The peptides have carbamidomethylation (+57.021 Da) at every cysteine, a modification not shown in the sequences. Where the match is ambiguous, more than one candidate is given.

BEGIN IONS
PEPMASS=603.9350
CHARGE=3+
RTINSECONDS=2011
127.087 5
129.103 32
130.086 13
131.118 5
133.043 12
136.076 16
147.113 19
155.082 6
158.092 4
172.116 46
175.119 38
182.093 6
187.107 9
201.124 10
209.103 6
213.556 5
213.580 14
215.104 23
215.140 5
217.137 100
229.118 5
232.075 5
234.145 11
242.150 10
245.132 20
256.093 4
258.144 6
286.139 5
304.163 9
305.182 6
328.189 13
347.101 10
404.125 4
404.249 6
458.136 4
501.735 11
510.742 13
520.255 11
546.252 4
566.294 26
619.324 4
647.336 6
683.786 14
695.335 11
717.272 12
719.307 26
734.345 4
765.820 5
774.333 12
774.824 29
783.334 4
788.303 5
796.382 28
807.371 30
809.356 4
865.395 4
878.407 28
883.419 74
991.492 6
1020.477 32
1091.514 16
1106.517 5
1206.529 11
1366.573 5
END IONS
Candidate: MLQACDAHSTEYVER (prob. 0.99)
Modifications: only the fixed ones; Calculated mass: 1808.7822 Da; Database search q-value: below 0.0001; From protein: Eukaryotic translation initiation factor 3 subunit C (DPMN_006469, A0A9D4MRZ6); Neutral mass: 1808.783 Da; Order not fixed by the main ion series: M1-L2, Y12-V13
Fragment matches:
| m/z | ion |
|---|---|
| 175.119 | y1 |
| 304.163 | y2 |
| 566.294 | y4 |
| 695.335 | y5 |
| 796.382 | y6 |
| 883.419 | y7 |
| 1020.477 | y8 |
| 510.742 | y8²⁺ |
| 1091.514 | y9 |
| 1206.529 | y10 |
| 1366.573 | y11 |
| 683.786 | y11²⁺ |
| 719.307 | y12²⁺ |
| 783.334 | y13²⁺ |
| 245.132 | b2 |
| 158.092 | y1-NH3 |
| 865.395 | y7-H2O |
| 501.735 | y8-H2O²⁺ |
| 774.333 | y13-H2O²⁺ |
| 774.824 | y13-NH3²⁺ |
| 217.137 | a2 |
| 201.124 | int(VE-CO) |
| 209.103 | int(AH) |
| 229.118 | int(VE) |
| 232.075 | int(AC) |
| 242.150 | int(LQ) |
| 347.101 | int(ACD) |
| 133.043 | immonium C(cam) |
| 136.076 | immonium Y |

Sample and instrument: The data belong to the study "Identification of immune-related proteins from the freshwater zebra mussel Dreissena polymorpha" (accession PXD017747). The sample comes from Dreissena polymorpha. Digested with trypsin. The measurements were made on Q Exactive HF.